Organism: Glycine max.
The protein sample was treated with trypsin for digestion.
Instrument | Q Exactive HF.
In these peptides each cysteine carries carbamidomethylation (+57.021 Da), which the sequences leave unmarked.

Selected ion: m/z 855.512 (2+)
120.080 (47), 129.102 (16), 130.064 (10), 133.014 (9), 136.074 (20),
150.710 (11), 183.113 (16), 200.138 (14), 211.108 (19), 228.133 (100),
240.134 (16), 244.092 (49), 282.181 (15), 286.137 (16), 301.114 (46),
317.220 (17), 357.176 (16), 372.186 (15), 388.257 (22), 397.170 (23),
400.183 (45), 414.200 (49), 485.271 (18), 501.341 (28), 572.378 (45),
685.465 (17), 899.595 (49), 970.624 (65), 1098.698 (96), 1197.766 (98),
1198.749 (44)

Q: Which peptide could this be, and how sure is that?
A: LNEGVVQATLLALAGLK
Chance of being right: 0.99
Other candidates: none

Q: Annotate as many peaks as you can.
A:
317.220	y3
388.257	y4
501.341	y5
572.378	y6
685.465	y7
899.595	y9
970.624	y10
1098.698	y11
1197.766	y12
228.133	b2
357.176	b3
414.200	b4
129.102	y1-H2O
211.108	b2-NH3
397.170	b4-NH3
200.138	a2
244.092	int NE
301.114	int NEG
400.183	int NEGV